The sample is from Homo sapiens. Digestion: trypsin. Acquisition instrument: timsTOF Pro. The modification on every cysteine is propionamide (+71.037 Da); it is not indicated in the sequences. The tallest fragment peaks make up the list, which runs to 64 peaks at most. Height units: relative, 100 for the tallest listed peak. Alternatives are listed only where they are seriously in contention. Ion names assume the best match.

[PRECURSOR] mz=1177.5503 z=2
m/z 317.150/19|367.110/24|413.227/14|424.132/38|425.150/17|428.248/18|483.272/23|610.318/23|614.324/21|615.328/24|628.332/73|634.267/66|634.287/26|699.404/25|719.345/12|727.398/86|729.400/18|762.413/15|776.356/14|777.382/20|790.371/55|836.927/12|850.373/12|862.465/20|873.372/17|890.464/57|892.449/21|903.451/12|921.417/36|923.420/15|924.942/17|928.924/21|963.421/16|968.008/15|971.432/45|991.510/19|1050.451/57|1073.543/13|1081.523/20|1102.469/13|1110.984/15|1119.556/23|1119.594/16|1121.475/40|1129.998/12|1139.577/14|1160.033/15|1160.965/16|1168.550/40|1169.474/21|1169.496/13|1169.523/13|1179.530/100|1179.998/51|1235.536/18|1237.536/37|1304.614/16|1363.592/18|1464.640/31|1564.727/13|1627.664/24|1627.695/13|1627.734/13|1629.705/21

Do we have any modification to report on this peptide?
No modifications to list.

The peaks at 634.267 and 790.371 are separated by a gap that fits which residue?
A difference of 156.104 is observed; it matches arginine (R), residue mass 156.101.

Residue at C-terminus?
Cysteine (C).

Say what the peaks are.
367.110 → y_2
424.132 → y_3
428.248 → int. ISQV
610.318 → b_6-18
628.332 → b_6
634.267 → y_5
699.404 → a_7
727.398 → b_7
790.371 → y_6
862.465 → a_8
890.464 → b_8
921.417 → y_7
971.432 → y_16^2+
991.510 → b_9
1050.451 → y_8
1081.523 → b_19^2+
1119.556 → b_10
1121.475 → y_9
1168.550 → prec-18^2+
1235.536 → y_10
1363.592 → y_11
1464.640 → y_12
1564.727 → b_14
1627.695 → y_13

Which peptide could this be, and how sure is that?
IADISQVYTQNAEMRPLGCC - 99%

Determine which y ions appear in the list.
y2, y3, y5, y6, y7, y8, y9, y10, y11, y12, y13 and y16.

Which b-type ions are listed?
b6, b7, b8, b9, b10, b14 and b19.

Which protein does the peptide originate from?
Proteasome subunit alpha type-6 (PSMA6, P60900), residues 118 to 137.

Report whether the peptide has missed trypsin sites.
Missed sites: 0.